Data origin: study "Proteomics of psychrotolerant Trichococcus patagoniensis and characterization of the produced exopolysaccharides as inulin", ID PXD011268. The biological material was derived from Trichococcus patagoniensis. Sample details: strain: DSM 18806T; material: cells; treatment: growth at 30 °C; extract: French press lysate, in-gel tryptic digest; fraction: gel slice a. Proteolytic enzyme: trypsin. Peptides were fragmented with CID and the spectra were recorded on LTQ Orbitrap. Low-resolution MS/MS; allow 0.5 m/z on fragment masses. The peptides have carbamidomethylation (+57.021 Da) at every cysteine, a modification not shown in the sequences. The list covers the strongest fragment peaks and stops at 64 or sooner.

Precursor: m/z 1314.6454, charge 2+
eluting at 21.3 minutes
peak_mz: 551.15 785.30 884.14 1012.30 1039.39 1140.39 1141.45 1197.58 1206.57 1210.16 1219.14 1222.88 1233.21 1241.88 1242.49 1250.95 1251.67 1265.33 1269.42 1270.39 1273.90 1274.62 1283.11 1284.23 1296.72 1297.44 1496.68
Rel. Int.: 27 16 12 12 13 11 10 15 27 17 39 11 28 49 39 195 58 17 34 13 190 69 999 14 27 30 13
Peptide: ALGREEEVQKENLTAM[Oxidation]M[Oxidation]DGYIAK
P(correct): 0.90
PTMs: oxidation on M16 and oxidation on M17 | Share of listed intensity explained: 6% | Bonds covered: 5 of 22 | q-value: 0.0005 | Protein match: Formate acetyltransferase (C8U37_10827, A0A2T5IKY9) | Position in protein: 661-683 | Taxon: Trichococcus patagoniensis | Observed mass: 2627.276 Da
Annotated peaks: 551.15 [y5], 1012.30 [b9], 1140.39 [b10], 1141.45 [b10 iso1], 1269.42 [b11], 1270.39 [b11 iso1], 1496.68 [b13]